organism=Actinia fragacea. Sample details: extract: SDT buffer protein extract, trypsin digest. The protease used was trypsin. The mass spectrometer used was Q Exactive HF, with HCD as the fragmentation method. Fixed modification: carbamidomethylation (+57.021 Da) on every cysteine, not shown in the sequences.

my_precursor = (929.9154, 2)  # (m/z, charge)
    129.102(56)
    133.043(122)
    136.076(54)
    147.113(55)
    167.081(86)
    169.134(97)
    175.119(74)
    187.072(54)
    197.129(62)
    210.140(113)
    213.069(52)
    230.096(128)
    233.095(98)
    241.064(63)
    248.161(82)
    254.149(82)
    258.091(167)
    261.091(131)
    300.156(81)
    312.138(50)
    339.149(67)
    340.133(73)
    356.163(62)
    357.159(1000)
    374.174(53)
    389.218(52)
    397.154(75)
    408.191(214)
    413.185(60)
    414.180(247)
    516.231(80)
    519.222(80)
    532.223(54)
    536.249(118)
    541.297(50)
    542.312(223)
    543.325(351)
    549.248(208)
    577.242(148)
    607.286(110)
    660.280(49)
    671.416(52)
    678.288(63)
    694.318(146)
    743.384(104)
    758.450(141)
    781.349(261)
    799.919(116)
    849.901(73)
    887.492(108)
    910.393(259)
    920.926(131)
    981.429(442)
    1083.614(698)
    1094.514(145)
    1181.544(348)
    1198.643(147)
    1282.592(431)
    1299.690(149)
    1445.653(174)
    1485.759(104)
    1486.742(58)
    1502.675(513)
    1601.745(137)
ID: CPVGYTSLAESSAQCTK [0.90]
Modifications: only the fixed ones | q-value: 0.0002 | From protein: Sushi, von Willebrand factor type A, EGF and pentraxin domain-containing protein 1-like (LOC116291843, A0A6P8HQJ2) | Order not shown by the fragments: none
Labelled peaks: 129.102 y1-H2O; 133.043 a1; 136.076 imm(Y); 147.113 y1; 169.134 internal PV-CO; 197.129 internal PV; 230.096 a2; 248.161 y2; 254.149 internal PVG; 258.091 b2; 339.149 b3-H2O; 357.159 b3; 408.191 y3; 414.180 b4; 519.222 y4-NH3; 536.249 y4; 549.248 a5; 577.242 b5; 607.286 y5; 660.280 b6-H2O; 678.288 b6; 694.318 y6; 781.349 y7; 849.901 y16(2+); 910.393 y8; 981.429 y9; 1094.514 y10; 1181.544 y11; 1282.592 y12; 1445.653 y13; 1502.675 y14; 1601.745 y15